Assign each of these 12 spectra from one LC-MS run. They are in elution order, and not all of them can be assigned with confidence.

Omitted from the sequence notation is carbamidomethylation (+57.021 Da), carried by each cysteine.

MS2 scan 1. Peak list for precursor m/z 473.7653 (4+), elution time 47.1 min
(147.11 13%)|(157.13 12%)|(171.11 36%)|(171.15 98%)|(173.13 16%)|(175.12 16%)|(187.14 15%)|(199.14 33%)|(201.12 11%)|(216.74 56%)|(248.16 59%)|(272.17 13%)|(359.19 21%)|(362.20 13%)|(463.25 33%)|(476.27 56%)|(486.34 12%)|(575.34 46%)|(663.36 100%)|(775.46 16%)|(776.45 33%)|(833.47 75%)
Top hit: VVSDKMDKTITVVVETK - 90%
Explained intensity: 47% | Protein's organism: Streptococcus mutans
Ion assignments:
* 147.11 = y1
* 171.15 = a2
* 173.13 = int(TV-CO)
* 199.14 = b2
* 201.12 = int(TV)
* 248.16 = y2
* 359.19 = y3-H2O
* 476.27 = y4
* 575.34 = y5
* 775.46 = y7
Likely co-fragmented peptide: LGLSLTGTGK (2+), giving b2 171.11, y4 362.20, y5 463.25, y7 663.36, y8 776.45, y9 833.47

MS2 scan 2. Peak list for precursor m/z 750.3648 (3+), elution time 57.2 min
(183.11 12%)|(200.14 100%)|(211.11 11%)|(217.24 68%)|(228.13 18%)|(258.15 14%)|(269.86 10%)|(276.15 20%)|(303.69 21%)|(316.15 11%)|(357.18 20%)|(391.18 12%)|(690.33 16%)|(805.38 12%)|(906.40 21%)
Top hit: NLEVSVEESKEVTDAEVDEK - 90%
Explained intensity: 66% | Protein's organism: Streptococcus mutans
Ion assignments:
* 200.14 = a2
* 211.11 = b2-NH3
* 228.13 = b2
* 258.15 = y2-H2O
* 276.15 = y2
* 316.15 = int(EVS)
* 357.18 = b3
* 391.18 = y3
* 690.33 = y6
* 906.40 = y8

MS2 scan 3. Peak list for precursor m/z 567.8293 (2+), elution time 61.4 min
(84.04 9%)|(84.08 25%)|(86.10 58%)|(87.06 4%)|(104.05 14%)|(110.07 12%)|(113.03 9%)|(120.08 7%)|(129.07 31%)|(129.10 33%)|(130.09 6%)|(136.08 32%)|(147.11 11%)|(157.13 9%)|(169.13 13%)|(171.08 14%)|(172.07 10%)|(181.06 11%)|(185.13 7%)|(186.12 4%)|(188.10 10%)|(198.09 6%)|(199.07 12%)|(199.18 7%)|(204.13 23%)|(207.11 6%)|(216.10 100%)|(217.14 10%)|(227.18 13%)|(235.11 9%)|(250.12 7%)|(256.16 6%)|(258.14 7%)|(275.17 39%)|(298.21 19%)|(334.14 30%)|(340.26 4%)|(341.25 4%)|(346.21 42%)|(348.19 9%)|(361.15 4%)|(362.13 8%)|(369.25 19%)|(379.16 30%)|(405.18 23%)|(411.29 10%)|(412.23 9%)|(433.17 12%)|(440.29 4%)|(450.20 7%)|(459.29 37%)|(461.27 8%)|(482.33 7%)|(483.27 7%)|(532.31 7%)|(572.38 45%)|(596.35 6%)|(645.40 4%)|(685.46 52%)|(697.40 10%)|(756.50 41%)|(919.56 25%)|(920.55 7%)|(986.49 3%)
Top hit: TNYAIILAAGK - 99%
Explained intensity: 78% | Protein's organism: Streptococcus mutans
Ion assignments:
* 84.08 = imm(K-NH3)
* 86.10 = imm(L/I)
* 87.06 = imm(N)
* 129.07 = int(AG)
* 129.10 = y1-H2O
* 130.09 = y1-NH3
* 136.08 = imm(Y)
* 147.11 = y1
* 157.13 = int(AI-CO)
* 185.13 = int(AI)
* 186.12 = y2-H2O
* 188.10 = a2
* 198.09 = b2-H2O
* 199.07 = b2-NH3
* 199.18 = int(II-CO)
* 204.13 = y2
* 207.11 = int(YA-CO)
* 216.10 = b2
* 227.18 = int(II)
* 235.11 = int(YA)
* 256.16 = int(LAA)
* 258.14 = y3-NH3
* 275.17 = y3
* 298.21 = int(AII)
* 340.26 = int(IIL)
* 346.21 = y4
* 348.19 = int(YAI)
* 361.15 = b3-H2O
* 362.13 = b3-NH3
* 369.25 = int(ILAA)
* 379.16 = b3
* 411.29 = int(AIIL)
* 433.17 = b4-NH3
* 450.20 = b4
* 459.29 = y5
* 461.27 = int(YAII)
* 572.38 = y6
* 685.46 = y7
* 756.50 = y8
* 919.56 = y9

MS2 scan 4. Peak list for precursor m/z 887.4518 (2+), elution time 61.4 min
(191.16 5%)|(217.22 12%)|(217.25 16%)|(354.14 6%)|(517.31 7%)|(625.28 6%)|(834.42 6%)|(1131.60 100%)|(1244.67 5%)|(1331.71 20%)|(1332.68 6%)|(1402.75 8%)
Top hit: ENQASLPSLTTDQTIR - 90%
Explained intensity: 80% | Protein's organism: Streptococcus mutans
Ion assignments:
* 354.14 = b3-H2O
* 517.31 = y4
* 625.28 = b6-H2O
* 834.42 = y7
* 1131.60 = y10
* 1244.67 = y11
* 1331.71 = y12
* 1402.75 = y13

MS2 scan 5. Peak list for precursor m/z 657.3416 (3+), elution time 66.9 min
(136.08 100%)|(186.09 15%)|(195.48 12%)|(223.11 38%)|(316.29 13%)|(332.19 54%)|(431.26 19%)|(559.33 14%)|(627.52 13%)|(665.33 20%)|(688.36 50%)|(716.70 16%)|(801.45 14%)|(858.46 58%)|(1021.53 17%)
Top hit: M(ox)KELFIGNYGLEQVGQK - 99%
Explained intensity: 80% | Protein's organism: Streptococcus mutans
Ion assignments:
* 136.08 = imm(Y)
* 186.09 = int(GQ)
* 332.19 = y3
* 431.26 = y4
* 559.33 = y5
* 665.33 = b5
* 688.36 = y6
* 801.45 = y7
* 858.46 = y8
* 1021.53 = y9

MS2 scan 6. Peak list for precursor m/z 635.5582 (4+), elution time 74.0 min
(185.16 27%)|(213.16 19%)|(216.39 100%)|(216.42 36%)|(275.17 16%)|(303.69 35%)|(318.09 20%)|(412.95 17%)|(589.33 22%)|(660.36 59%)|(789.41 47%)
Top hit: LVSDDVYEAAQTSSNGLEASQVQK - 60%
Ion assignments:
* 185.16 = a2
* 213.16 = b2
* 275.17 = y2
* 318.09 = int(SDD)
* 589.33 = y5
* 660.36 = y6
* 789.41 = y7

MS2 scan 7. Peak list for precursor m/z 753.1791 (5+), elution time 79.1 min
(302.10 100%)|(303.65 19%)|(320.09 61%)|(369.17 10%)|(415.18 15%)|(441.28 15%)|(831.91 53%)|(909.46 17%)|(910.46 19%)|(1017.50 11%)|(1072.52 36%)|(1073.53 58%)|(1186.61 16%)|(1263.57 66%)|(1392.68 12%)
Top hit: ADDLQETSSDIKQAILGNSITAVKPDNESSKEETK - 60%
Ion assignments:
* 302.10 = b3
* 415.18 = b4
* 441.28 = int(IKQA)
* 831.91 = y15^2
* 1017.50 = y19^2
* 1263.57 = y11

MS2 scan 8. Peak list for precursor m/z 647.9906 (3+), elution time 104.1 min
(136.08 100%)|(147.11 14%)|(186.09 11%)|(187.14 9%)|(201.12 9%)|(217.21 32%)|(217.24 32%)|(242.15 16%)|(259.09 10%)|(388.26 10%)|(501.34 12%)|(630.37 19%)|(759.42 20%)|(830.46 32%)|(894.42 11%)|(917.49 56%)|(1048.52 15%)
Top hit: FGVNAEYLMSAEELQIK - 99%
Explained intensity: 80% | Protein's organism: Streptococcus mutans
Ion assignments:
* 136.08 = imm(Y)
* 147.11 = y1
* 186.09 = int(NA)
* 242.15 = int(LQ)
* 259.09 = int(EE)
* 388.26 = y3
* 501.34 = y4
* 630.37 = y5
* 759.42 = y6
* 830.46 = y7
* 894.42 = b8
* 917.49 = y8
* 1048.52 = y9

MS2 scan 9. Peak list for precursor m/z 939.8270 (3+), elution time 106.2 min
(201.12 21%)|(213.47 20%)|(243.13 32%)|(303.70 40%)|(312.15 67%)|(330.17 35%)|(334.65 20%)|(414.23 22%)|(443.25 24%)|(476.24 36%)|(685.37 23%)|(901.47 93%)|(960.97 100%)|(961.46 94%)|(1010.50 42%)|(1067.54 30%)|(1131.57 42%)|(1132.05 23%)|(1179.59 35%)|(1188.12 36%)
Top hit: VTELLELVGLTDRAENYPSQLSGGQK - 90%
Explained intensity: 70% | Protein's organism: Streptococcus mutans
Ion assignments:
* 201.12 = b2
* 243.13 = int(EL)
* 312.15 = b3-H2O
* 330.17 = b3
* 443.25 = b4
* 476.24 = y5
* 685.37 = b6
* 901.47 = y9
* 960.97 = y18^2
* 1010.50 = y19^2
* 1131.57 = y21^2
* 1179.59 = y22-NH3^2
* 1188.12 = y22^2

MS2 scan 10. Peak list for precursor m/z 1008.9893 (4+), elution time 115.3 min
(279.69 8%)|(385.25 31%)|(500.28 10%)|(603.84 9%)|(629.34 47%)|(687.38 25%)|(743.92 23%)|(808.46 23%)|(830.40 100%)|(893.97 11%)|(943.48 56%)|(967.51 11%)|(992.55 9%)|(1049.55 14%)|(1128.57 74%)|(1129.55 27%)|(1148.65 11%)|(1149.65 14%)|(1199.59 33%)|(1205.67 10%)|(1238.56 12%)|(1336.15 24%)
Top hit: RLFPDIHLGVGPAIQDGFYYDTDNEAGQISNEDLPR - 90%
Explained intensity: 80% | Protein's organism: Streptococcus mutans
Ion assignments:
* 385.25 = y3
* 500.28 = y4
* 629.34 = b5
* 687.38 = b13^2
* 743.92 = b14^2
* 830.40 = y7
* 893.97 = b17^2
* 943.48 = y8
* 967.51 = b18^2
* 992.55 = b8
* 1128.57 = y10
* 1148.65 = b10
* 1149.65 = b10+i
* 1199.59 = y11
* 1205.67 = b11

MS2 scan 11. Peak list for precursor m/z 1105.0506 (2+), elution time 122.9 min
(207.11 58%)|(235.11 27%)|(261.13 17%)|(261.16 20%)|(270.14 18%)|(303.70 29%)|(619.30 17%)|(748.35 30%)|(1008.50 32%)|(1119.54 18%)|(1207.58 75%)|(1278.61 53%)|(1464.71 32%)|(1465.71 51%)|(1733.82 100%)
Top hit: SFLGAPTAWAAQFIETEQNK - 90%
Explained intensity: 92% | Protein's organism: Streptococcus mutans
Ion assignments:
* 207.11 = a2
* 235.11 = b2
* 261.16 = y2
* 270.14 = int(APT)
* 619.30 = y5
* 748.35 = y6
* 1008.50 = y8
* 1119.54 = y9-NH3
* 1207.58 = y10
* 1278.61 = y11
* 1464.71 = y12
* 1465.71 = y12+i
* 1733.82 = y15

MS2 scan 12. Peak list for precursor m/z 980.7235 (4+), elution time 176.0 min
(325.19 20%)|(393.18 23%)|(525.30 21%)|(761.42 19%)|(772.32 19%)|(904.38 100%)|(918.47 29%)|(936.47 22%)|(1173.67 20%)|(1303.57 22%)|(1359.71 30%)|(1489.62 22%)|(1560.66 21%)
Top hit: VGASMYLLTPINVIVDAEEMTLAANGQDVSFNYDMK - 60%
Ion assignments:
* 325.19 = int(PIN)
* 393.18 = y3
* 904.38 = y7
* 918.47 = b9-H2O
* 936.47 = b9
* 1303.57 = y11
* 1359.71 = b13

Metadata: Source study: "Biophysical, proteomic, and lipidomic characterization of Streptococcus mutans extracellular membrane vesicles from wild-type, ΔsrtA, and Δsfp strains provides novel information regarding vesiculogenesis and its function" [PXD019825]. Organism of origin: Streptococcus mutans serotype C. Cleaved with trypsin. Which instrument? Q Exactive HF.